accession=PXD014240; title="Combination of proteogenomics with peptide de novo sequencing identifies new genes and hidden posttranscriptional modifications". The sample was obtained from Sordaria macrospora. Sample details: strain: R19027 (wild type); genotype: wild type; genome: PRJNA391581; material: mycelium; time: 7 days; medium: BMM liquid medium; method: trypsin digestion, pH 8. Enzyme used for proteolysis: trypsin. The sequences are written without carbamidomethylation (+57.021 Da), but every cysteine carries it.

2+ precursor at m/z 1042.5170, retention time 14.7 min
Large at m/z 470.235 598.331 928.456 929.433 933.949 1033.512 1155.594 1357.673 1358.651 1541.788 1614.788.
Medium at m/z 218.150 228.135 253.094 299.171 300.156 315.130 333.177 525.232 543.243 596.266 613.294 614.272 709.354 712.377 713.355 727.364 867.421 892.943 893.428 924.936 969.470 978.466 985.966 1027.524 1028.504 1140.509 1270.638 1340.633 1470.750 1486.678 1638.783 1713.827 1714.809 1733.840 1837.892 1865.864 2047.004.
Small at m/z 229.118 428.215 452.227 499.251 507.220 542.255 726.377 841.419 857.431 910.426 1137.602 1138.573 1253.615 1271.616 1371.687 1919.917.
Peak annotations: 218.150: y2 +AK | 333.177: y3 +D | 470.235: y4 +H | 598.331: y5 +K | 712.377: y6 +N | 841.419: y7 +E | 928.456: y8 +S | 1027.524: y9 +V | 1155.594: y10 +K | 1270.638: y11 +D | 1357.673: y12 +S | 1470.750: y13 +I | 1541.788: y14 +A | 1713.827: y16 +GD | 857.431: y16^2 | 892.943: y17^2 +A | 985.966: y19^2 +N(+0.98)A | 229.118: b2 +LN(+0.98) | 300.156: b3 +A | 428.215: b5 +AG | 543.243: b6 +D | 614.272: b7 +A | 727.364: b8 +I | 929.433: b10 +SD | 1486.678: b15 | 1614.788: b16 +K | 933.949: b18^2 +HD | 969.470: b19^2 +A | 452.227: y4-H2O | 910.426: y8-H2O | 1137.602: y10-H2O | 1253.615: y11-NH3 | 1340.633: y12-NH3 | 1638.783: y15-H2O | 1837.892: y18-H2O | 525.232: b6-H2O | 596.266: b7-H2O | 709.354: b8-H2O | 1138.573: b12-H2O | 1733.840: b17-H2O | 867.421: b17-H2O^2 | 924.936: b18-H2O^2 | 1919.917: b19-H2O | 1033.512: precursor-H2O^2 | 253.094: internal HD | 315.130: internal N(+0.98)AAG
First choice: LN(+0.98)AAGDAISDKVSENKHDAK (0.90)
Modified residues: deamidation on N2
Monoisotopic mass: 2083.0182 Da
Mass error: +0.6 ppm
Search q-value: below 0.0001